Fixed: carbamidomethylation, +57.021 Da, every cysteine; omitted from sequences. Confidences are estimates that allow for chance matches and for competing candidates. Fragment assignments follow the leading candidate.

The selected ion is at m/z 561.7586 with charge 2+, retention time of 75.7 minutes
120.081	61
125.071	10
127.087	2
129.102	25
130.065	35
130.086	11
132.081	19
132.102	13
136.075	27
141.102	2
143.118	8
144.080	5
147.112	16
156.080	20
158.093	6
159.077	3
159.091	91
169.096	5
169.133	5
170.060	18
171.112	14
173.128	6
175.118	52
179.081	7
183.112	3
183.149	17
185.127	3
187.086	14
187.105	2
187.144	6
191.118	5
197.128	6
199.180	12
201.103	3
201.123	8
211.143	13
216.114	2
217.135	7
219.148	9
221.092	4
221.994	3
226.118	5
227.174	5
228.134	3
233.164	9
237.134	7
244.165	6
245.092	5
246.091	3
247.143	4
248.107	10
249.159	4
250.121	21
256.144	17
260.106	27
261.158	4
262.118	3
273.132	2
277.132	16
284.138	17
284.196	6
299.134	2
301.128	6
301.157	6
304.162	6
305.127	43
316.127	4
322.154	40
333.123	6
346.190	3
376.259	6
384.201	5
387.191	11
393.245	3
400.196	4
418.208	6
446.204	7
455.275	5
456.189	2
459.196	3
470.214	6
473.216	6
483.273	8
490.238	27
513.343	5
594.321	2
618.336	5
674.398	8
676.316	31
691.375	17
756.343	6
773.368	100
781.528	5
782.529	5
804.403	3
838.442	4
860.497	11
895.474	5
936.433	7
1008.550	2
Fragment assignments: 175.118: y1, 304.162: y2, 490.238: y3, 676.316: y4, 773.368: y5, 387.191: y5^2+, 936.433: y6, 158.093: y1-NH3, 473.216: y3-NH3, 756.343: y5-NH3, 322.154: a2, 470.214: int PWW, 136.075: Y immonium, 159.091: W immonium
Candidate: WYPWWER [99%]
Formula: C58H67N13O11 | Matched intensity: 35% | Cleavages seen: 6 of 6 | Protein: Valine--tRNA ligase (Vars1, Q9Z1Q9) | Organism: Mus musculus | Measured neutral mass: 1121.503 Da | Order taken from the database: none

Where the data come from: The biological material was derived from Mus musculus. Sample details: material: male germ cells; fraction: fraction 5. The proteins were cleaved with trypsin. MS2 spectra: HCD, acquired on Q Exactive HF.